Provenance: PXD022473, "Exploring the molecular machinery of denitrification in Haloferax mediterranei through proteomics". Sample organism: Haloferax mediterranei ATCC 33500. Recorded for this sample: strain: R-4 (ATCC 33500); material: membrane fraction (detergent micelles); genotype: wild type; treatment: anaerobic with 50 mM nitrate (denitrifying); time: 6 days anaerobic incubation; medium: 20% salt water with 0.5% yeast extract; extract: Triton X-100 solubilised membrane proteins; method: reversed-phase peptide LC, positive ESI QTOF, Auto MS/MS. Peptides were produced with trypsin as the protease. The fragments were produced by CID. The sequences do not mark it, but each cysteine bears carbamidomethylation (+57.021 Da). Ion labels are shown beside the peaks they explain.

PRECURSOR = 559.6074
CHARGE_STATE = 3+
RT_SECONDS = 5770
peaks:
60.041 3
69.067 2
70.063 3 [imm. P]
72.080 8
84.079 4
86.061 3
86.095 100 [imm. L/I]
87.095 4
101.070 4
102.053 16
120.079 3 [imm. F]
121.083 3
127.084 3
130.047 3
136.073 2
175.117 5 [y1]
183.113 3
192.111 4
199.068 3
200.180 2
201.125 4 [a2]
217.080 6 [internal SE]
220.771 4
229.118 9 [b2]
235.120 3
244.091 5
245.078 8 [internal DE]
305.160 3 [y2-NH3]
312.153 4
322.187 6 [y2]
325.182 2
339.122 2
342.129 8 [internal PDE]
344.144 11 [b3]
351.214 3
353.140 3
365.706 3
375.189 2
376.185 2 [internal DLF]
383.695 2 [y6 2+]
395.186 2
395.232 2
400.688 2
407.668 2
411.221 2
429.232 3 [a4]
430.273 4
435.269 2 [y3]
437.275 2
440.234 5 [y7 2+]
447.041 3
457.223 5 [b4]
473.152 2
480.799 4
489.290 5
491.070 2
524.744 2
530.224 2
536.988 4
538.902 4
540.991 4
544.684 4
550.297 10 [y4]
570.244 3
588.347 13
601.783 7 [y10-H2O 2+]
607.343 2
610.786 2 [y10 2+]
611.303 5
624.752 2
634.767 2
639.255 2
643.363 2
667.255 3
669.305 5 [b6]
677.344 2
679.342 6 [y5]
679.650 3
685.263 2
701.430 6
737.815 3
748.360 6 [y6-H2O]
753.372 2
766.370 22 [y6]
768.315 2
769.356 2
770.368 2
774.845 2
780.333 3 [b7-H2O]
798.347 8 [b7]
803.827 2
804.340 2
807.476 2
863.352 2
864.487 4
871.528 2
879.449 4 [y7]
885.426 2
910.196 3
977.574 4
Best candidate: LDDLPDEISEDLFR (very strong, 99%)
Modifications: none; Precursor mass error: +3.7 ppm; Bonds covered: 11 of 13; Source protein: HIT family hydrolase (hit, I3R165); Species: Haloferax mediterranei; Observed mass: 1675.800 Da; Residues the ladder does not order: L1-D2, P5-D6
Likely also present: IVHGTLVSGLISAALAR, charge 3, m/z 560.01; its peaks: y4 430.273, y6 588.347, y7 701.430, b9 864.487, y9 871.528, b10 977.574